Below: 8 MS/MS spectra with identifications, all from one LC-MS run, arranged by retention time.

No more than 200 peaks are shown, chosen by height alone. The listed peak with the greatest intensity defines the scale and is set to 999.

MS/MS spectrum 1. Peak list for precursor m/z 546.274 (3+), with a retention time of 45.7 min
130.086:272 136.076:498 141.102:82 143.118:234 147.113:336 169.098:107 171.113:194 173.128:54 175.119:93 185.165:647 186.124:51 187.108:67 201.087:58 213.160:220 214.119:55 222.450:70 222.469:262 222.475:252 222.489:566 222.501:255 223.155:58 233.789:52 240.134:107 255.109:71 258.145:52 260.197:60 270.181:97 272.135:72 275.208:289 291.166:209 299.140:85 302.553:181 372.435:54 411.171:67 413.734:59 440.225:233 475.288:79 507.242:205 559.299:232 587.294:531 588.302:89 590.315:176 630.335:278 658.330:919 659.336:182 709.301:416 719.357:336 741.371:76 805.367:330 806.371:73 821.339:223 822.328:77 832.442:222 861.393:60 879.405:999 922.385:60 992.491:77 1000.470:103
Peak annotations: 147.113 [y1 +K]; 275.208 [y2 +K]; 475.288 [y4 +AE]; 590.315 [y5 +D]; 719.357 [y6 +E]; 832.442 [y7 +I]; 272.135 [b2 +DR]; 440.225 [b4 +PA]; 587.294 [b5 +F]; 658.330 [b6 +A]; 805.367 [b7 +M(+15.99)]; 130.086 [y1-NH3]; 255.109 [b2-NH3]; 741.371 [b7-CH4SO]; 559.299 [a5]; 630.335 [a6]; 588.302 [b5 M+1]; 659.336 [b6 M+1]; 806.371 [b7 M+1]
Peptide call: DRPAFAM(+15.99)IEDAEKK (prob. 0.99)
Explained intensity: 40%
Backbone bonds with an ion: 10 of 13
Species: Cajanus cajan
Precursor neutral mass: 1635.800 Da
Order not fixed by the main ion series: D1-R2, P3-A4, A11-E12

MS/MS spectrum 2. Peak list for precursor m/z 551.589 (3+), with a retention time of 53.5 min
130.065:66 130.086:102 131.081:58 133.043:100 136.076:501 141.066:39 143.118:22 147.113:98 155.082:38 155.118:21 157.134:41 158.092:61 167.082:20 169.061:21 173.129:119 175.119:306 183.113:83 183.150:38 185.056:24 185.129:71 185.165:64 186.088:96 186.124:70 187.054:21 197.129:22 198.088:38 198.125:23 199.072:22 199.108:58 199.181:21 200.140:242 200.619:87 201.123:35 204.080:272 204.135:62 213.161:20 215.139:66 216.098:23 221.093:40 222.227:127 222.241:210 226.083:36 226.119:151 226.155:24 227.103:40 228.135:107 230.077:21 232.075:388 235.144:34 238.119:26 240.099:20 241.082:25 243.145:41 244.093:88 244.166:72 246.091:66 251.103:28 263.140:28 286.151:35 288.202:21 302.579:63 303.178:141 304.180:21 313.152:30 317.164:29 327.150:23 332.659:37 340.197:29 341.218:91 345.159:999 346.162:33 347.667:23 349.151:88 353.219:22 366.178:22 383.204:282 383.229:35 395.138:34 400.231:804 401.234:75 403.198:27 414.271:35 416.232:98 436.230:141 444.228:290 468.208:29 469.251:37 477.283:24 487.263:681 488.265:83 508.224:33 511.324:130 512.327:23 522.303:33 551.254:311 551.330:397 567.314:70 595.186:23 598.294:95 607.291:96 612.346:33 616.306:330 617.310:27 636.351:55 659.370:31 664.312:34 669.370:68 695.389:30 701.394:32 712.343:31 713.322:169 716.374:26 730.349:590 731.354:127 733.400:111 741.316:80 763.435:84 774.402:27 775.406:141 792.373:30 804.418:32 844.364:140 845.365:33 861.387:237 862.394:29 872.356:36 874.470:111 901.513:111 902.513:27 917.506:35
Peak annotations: 175.119 [y1 +R]; 303.178 [y3 +GA]; 400.231 [y4 +P]; 200.619 [y4 2+]; 487.263 [y5 +S]; 616.306 [y6 +E]; 730.349 [y7 +N]; 861.387 [y8 +M]; 232.075 [b2 +C(+57.02)A]; 345.159 [b3 +L]; 444.228 [b4 +V]; 607.291 [b5 +Y]; 664.312 [b6 +G]; 792.373 [b7 +Q]; 158.092 [y1-NH3]; 286.151 [y3-NH3]; 383.204 [y4-NH3]; 469.251 [y5-H2O]; 598.294 [y6-H2O]; 712.343 [y7-H2O]; 713.322 [y7-NH3]; 844.364 [y8-NH3]; 327.150 [b3-H2O]; 133.043 [a1]; 204.080 [a2]; 317.164 [a3]; 416.232 [a4]; 155.082 [int PG]; 157.134 [int AL-CO]; 185.129 [int AL]; 185.165 [int LV-CO]; 186.088 [int GQ]; 213.161 [int LV]; 216.098 [int NE-CO]; 221.093 [int YG]; 226.083 [int NE-H2O]; 226.119 [int PGA]; 235.144 [int VY-CO]; 244.093 [int NE]; 246.091 [int MN]; 263.140 [int VY]; 313.152 [int SPGA]; 349.151 [int YGQ]; 136.076 [Y immonium]; 201.123 [y4 2+ M+1]; 304.180 [y3 M+1]; 346.162 [b3 M+1]; 401.234 [y4 M+1]; 488.265 [y5 M+1]; 617.310 [y6 M+1]; 731.354 [y7 M+1]; 845.365 [y8-NH3 M+1]; 862.394 [y8 M+1]
Peptide call: C(+57.02)ALVYGQMNESPGAR (prob. 0.99)
Explained intensity: 63%
Backbone bonds with an ion: 12 of 14
Species: Cajanus cajan
Precursor neutral mass: 1651.745 Da
Order not fixed by the main ion series: C1-A2, G13-A14

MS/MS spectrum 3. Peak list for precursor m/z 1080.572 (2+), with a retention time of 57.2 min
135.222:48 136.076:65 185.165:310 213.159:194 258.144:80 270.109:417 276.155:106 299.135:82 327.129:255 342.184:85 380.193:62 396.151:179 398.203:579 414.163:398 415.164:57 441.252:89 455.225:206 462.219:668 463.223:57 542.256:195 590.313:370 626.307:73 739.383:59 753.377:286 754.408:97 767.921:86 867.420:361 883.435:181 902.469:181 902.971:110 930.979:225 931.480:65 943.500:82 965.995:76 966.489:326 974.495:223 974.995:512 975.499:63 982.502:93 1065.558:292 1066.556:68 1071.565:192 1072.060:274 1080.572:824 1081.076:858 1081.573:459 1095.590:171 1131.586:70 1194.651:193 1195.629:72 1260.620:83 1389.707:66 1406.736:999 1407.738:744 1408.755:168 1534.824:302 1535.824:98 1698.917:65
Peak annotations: 276.155 [y2 +EK]; 462.219 [y4 +GE]; 590.313 [y5 +K]; 753.377 [y6 +Y]; 867.420 [y7 +N]; 966.489 [y8 +V]; 1065.558 [y9 +V]; 1406.736 [y12 +PMI]; 1534.824 [y13 +K]; 767.921 [y13 2+]; 902.469 [y16 2+ +PGD]; 930.979 [y17 2+ +G]; 974.495 [y18 2+ +S]; 213.159 [b2 +VI]; 754.408 [b8]; 982.502 [b10 +PM]; 1095.590 [b11 +I]; 1194.651 [b12 +V]; 1698.917 [b16]; 258.144 [y2-H2O]; 1389.707 [y12-NH3]; 185.165 [a2]; 1071.565 [precursor-H2O 2+]; 1080.572 [precursor 2+]; 270.109 [int PGD]; 299.135 [int SGPG]; 327.129 [int GPGD]; 342.184 [int PMI]; 398.203 [int PGDK]; 441.252 [int PMIV]; 136.076 [Y immonium]; 463.223 [y4 M+1]; 902.971 [y16 2+ M+1]; 931.480 [y17 2+ M+1]; 974.995 [y18 2+ M+1]; 975.499 [y18 2+ M+2]; 1066.556 [y9 M+1]; 1072.060 [precursor-H2O 2+ M+1]; 1081.076 [precursor 2+ M+1]; 1081.573 [precursor 2+ M+2]; 1407.738 [y12 M+1]; 1535.824 [y13 M+1]
Peptide call: VISGPGDKPMIVVNYKGEEK (prob. 0.99)
Explained intensity: 85%
Backbone bonds with an ion: 13 of 19
Species: Cajanus cajan
Precursor neutral mass: 2159.129 Da
Order not fixed by the main ion series: V1-I2, P5-D7, P9-M10, G17-E18, E19-K20

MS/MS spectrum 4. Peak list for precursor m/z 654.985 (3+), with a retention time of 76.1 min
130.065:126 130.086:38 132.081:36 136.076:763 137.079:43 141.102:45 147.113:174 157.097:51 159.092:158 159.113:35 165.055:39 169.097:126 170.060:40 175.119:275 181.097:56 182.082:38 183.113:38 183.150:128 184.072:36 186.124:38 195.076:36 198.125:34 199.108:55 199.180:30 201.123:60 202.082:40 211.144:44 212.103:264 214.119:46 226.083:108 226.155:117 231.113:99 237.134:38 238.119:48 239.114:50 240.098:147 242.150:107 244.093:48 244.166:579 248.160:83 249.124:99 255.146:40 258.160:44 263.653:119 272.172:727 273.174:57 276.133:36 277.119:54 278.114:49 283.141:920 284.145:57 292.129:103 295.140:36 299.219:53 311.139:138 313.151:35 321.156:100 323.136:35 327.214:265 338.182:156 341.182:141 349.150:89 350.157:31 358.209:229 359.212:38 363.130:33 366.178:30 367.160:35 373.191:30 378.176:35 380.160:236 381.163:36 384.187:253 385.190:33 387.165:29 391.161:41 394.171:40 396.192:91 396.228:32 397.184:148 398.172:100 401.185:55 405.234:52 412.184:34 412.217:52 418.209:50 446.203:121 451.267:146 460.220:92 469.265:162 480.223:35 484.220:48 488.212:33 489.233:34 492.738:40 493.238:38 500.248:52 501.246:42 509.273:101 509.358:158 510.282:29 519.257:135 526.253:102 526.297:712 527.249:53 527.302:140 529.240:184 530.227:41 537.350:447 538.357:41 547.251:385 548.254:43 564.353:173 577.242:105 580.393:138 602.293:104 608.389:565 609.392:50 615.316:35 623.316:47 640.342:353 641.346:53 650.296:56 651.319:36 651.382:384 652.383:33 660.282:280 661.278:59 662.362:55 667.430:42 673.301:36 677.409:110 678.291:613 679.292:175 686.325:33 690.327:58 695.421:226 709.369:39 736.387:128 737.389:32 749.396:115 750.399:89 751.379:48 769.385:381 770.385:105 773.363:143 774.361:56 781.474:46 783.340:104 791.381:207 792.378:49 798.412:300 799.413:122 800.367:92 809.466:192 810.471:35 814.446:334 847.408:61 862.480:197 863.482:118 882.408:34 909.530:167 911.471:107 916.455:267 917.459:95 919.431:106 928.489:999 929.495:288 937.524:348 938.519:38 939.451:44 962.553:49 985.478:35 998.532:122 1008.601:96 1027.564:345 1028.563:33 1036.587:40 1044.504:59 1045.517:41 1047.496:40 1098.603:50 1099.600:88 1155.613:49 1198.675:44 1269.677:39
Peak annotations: 147.113 [y1 +K]; 244.166 [y2 +P]; 358.209 [y3 +N]; 526.297 [y5 +PA]; 263.653 [y5 2+]; 640.342 [y6 +N]; 769.385 [y7 +E]; 916.455 [y8 +F]; 1044.504 [y9 +Q]; 199.108 [b2 +TP]; 313.151 [b3 +N]; 384.187 [b4 +A]; 547.251 [b5 +Y]; 678.291 [b6 +M]; 791.381 [b7 +L]; 919.431 [b8 +Q]; 1047.496 [b9 +Q]; 130.086 [y1-NH3]; 226.155 [y2-H2O]; 341.182 [y3-NH3]; 412.217 [y4-NH3]; 509.273 [y5-NH3]; 623.316 [y6-NH3]; 751.379 [y7-H2O]; 181.097 [b2-H2O]; 295.140 [b3-H2O]; 366.178 [b4-H2O]; 367.160 [b4-NH3]; 529.240 [b5-H2O]; 530.227 [b5-NH3]; 660.282 [b6-H2O]; 773.363 [b7-H2O]; 519.257 [a5]; 650.296 [a6]; 283.141 [int PNA]; 349.150 [int NAY]; 373.191 [int MLQ]; 391.161 [int FEN]; 397.184 [int NPAN]; 412.184 [int ENPA]; 446.203 [int PNAY]; 488.212 [int FENP]; 501.246 [int MLQQ]; 577.242 [int PNAYM]; 690.327 [int PNAYML]; 136.076 [Y immonium]; 137.079 [Y immonium M+1]; 284.145 [int PNA M+1]; 350.157 [int NAY M+1]; 359.212 [y3 M+1]; 385.190 [b4 M+1]; 527.302 [y5 M+1]; 548.254 [b5 M+1]; 641.346 [y6 M+1]; 679.292 [b6 M+1]; 770.385 [y7 M+1]; 774.361 [b7-H2O M+1]; 792.378 [b7 M+1]; 917.459 [y8 M+1]; 1045.517 [y9 M+1]
Peptide call: TPNAYMLQQFENPANPK (prob. 0.99)
Explained intensity: 41%
Backbone bonds with an ion: 14 of 16
Species: Cajanus cajan
Precursor neutral mass: 1961.933 Da
Order not fixed by the main ion series: T1-P2, P13-A14
Further peaks fit a co-eluting peptide: WVDNHLVHVLSPNIYR/3 at m/z 654.68, with 175.119 [y1]; 338.182 [y2]; 401.185 [b3]; 451.267 [y3]; 662.362 [y5]; 749.396 [y6]; 862.480 [y7]; 1098.603 [y9]

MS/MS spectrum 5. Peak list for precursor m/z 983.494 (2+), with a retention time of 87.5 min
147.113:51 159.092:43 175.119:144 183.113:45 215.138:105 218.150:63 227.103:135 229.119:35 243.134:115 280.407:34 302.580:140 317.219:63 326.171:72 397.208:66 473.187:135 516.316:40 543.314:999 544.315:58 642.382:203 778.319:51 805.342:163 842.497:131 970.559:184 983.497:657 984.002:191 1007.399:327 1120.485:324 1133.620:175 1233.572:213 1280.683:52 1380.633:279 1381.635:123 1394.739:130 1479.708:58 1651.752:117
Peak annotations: 147.113 [y1 +K]; 218.150 [y2 +A]; 317.219 [y3 +V]; 543.314 [y5 +PE]; 642.382 [y6 +V]; 842.497 [y8 +TV]; 970.559 [y9 +Q]; 1133.620 [y10 +Y]; 1280.683 [y11 +F]; 1394.739 [y12 +N]; 243.134 [b2 +LE]; 473.187 [b4 +DD]; 215.138 [a2]; 983.497 [precursor 2+]; 227.103 [int PE]; 229.119 [int EV]; 326.171 [int VPE]; 397.208 [int PEVA]; 544.315 [y5 M+1]; 984.002 [precursor 2+ M+1]
Peptide call: LEDDVNFYQTVVPEVAK (prob. 0.99)
Explained intensity: 63%
Backbone bonds with an ion: 12 of 16
Species: Cajanus cajan
Precursor neutral mass: 1964.973 Da
Order not fixed by the main ion series: L1-E2, T10-V11, P13-E14

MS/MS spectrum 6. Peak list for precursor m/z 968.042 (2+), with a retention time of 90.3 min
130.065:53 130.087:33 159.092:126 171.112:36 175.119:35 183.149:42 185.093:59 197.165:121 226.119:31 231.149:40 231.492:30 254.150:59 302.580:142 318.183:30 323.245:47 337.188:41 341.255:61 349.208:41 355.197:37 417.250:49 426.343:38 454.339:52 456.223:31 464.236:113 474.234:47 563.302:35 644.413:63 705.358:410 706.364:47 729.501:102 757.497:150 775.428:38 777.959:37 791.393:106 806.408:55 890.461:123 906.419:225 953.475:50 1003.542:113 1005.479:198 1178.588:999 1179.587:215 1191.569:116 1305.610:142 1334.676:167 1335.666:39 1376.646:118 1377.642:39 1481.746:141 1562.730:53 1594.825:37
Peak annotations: 705.358 [y6]; 806.408 [y7 +T]; 953.475 [y8 +F]; 1178.588 [y11 +PGA]; 1334.676 [y13 +GV]; 1481.746 [y14 +F]; 1594.825 [y15 +I]; 341.255 [b3 +KVI]; 454.339 [b4 +I]; 757.497 [b7 +FGV]; 130.087 [y1-NH3]; 323.245 [b3-H2O]; 426.343 [a4]; 729.501 [a7]; 226.119 [int PGA]; 254.150 [int GVP]; 318.183 [int IFG]; 417.250 [int IFGV]; 474.234 [int PGAFT]; 706.364 [y6 M+1]; 1179.587 [y11 M+1]
Peptide call: KVIIFGVPGAFTPTC(+57.02)SLK (prob. 0.90)
Explained intensity: 54%
Backbone bonds with an ion: 7 of 17
Precursor neutral mass: 1934.069 Da
Order not fixed by the main ion series: K1-I3, G6-V7, P8-A10, P13-K18

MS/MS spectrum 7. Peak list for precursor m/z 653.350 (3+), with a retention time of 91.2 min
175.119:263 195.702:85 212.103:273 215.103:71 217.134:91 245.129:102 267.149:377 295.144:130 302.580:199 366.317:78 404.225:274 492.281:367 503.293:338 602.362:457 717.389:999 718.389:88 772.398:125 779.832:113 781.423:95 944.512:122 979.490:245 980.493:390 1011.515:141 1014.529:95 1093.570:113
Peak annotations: 175.119 [y1 +R]; 404.225 [y3 +TQ]; 503.293 [y4 +V]; 602.362 [y5 +V]; 717.389 [y6 +D]; 944.512 [y8 +NI]; 772.398 [b8]; 1014.529 [b10 +LE]; 215.103 [int DV]; 217.134 [int PF-CO]; 245.129 [int PF]; 718.389 [y6 M+1]
Peptide call: APFTQGLGLENIDVVTQR (prob. 0.90)
Explained intensity: 54%
Backbone bonds with an ion: 7 of 17
Precursor neutral mass: 1957.028 Da
Order not fixed by the main ion series: A1-G8, L9-E10, N11-I12, T16-Q17

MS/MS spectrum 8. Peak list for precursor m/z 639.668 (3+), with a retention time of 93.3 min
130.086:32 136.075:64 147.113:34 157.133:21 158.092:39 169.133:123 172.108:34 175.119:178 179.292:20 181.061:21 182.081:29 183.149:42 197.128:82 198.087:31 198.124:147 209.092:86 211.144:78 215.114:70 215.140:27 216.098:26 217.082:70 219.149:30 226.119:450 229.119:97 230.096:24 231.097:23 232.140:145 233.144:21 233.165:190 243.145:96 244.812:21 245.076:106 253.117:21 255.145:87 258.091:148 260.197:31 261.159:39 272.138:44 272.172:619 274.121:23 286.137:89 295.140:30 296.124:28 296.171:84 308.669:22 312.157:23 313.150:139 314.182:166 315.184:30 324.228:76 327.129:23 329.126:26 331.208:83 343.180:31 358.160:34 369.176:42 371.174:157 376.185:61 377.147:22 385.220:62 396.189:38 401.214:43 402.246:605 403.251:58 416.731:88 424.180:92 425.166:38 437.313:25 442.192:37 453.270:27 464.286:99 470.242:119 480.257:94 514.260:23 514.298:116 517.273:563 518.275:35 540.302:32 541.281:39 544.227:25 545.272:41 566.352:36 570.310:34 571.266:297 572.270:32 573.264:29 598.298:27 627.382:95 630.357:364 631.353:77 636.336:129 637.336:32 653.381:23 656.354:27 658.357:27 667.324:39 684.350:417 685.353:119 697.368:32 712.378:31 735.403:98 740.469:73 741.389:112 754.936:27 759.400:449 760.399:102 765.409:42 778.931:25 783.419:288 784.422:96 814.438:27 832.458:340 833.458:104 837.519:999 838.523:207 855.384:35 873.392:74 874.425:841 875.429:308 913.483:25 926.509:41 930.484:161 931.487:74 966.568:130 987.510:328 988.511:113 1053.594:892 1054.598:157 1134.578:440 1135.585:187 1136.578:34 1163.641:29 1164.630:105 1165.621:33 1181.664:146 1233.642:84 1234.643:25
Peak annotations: 175.119 [y1 +R]; 232.140 [y2 +G]; 331.208 [y3 +V]; 402.246 [y4 +A]; 517.273 [y5 +D]; 630.357 [y6 +I]; 759.400 [y7 +E]; 874.425 [y8 +D]; 987.510 [y9 +I]; 1134.578 [y10 +F]; 1233.642 [y11 +V]; 243.145 [b2 +NK]; 314.182 [b3 +A]; 571.266 [b5 +PC(+57.02)]; 286.137 [b5 2+]; 684.350 [b6 +I]; 783.419 [b7 +V]; 930.484 [b8 +F]; 158.092 [y1-NH3]; 215.114 [y2-NH3]; 385.220 [y4-NH3]; 741.389 [y7-H2O]; 226.119 [b2-NH3]; 296.171 [b3-H2O]; 667.324 [b6-NH3]; 765.409 [b7-H2O]; 656.354 [a6]; 217.082 [int DE-CO]; 229.119 [int ID]; 230.096 [int PC(+57.02)-CO]; 233.165 [int FI-CO]; 245.076 [int DE]; 258.091 [int PC(+57.02)]; 261.159 [int FI]; 274.121 [int C(+57.02)I]; 329.126 [int APC(+57.02)]; 358.160 [int IDE]; 371.174 [int PC(+57.02)I]; 376.185 [int FID]; 470.242 [int PC(+57.02)IV]; 233.144 [y2 M+1]; 315.184 [b3 M+1]; 403.251 [y4 M+1]; 518.275 [y5 M+1]; 572.270 [b5 M+1]; 685.353 [b6 M+1]; 760.399 [y7 M+1]; 784.422 [b7 M+1]; 875.429 [y8 M+1]; 931.487 [b8 M+1]; 988.511 [y9 M+1]; 1135.585 [y10 M+1]; 1234.643 [y11 M+1]
Peptide call: NKAPC(+57.02)IVFIDEIDAVGR (prob. 0.99)
Explained intensity: 55%
Backbone bonds with an ion: 14 of 16
Species: Cajanus cajan
Precursor neutral mass: 1915.982 Da
Order not fixed by the main ion series: N1-K2, P4-C5

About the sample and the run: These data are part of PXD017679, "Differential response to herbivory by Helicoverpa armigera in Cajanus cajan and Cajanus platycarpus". Sample organism: Cajanus cajan. Experimental condition: material: leaf. Enzymatic digestion was performed using trypsin. MS used: Q Exactive HF.